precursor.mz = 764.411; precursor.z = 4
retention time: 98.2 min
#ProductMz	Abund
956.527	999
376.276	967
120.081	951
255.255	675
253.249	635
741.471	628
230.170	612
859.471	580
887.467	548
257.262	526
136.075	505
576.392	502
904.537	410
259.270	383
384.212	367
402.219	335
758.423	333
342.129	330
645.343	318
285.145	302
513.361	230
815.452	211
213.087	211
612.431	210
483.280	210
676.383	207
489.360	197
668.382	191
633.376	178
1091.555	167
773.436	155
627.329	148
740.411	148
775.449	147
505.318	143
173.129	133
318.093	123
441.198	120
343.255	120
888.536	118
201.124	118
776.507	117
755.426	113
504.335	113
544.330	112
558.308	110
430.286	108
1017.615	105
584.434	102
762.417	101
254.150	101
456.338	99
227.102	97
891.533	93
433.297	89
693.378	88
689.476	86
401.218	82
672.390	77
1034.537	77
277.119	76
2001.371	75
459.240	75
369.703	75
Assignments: imm F 120.081; whole tag 230.170; internal PDE 342.129; y1 376.276; b2-H2O 384.212; b2 402.219; internal PDEV 441.198; b3 459.240; y2 489.360; b4 558.308; y3 576.392; b5-H2O 627.329; b5 645.343; y4 689.476; b6-H2O 740.411; b6 758.423; y5 776.507; a7 859.471; b7 887.467; y6 891.533; b8 1034.537; b9 1091.555
Ranking:
- [TMT6plex]-GN[Deamidated]GVSLEFGLTAFPDEVSIDSLSIK[TMT6plex] | very high, 98%
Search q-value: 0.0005 | Protein match: Mitochondrial glycoprotein (KIW84_034391, A0A9D4XZC5) | Organism: Pisum sativum

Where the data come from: Sample origin: Lathyrus oleraceus subsp. oleraceus. Recorded for this sample: material: seed protein isolate. Protease: trypsin. These spectra were measured on Q Exactive.